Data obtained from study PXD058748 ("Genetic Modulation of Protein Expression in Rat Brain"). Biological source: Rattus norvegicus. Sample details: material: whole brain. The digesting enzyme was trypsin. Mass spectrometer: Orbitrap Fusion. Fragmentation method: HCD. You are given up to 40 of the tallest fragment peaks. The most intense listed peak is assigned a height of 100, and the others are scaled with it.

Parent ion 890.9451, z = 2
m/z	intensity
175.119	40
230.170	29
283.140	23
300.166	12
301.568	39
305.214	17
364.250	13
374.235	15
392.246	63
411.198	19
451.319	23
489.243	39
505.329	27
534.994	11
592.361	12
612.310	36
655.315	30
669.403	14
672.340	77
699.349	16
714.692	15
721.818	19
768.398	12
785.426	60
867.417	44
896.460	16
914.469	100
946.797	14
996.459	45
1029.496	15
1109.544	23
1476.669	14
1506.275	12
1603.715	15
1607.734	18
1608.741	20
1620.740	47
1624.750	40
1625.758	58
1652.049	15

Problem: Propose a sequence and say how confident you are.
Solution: [+304.2071]-SISC[+57.0215]DEIPGQQSR (prob. 99%)

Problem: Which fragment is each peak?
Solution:
y1	175.119
y6	672.340
y7	785.426
y8	914.469
y9	1029.496
b1	392.246
b2	505.329
b3	592.361
b5	867.417
b6	996.459
b7	1109.544
y6-NH3	655.315
y7-NH3	768.398
y8-H2O	896.460
a1	364.250
int PGQ	283.140
int PGQQ	411.198
intact tag	305.214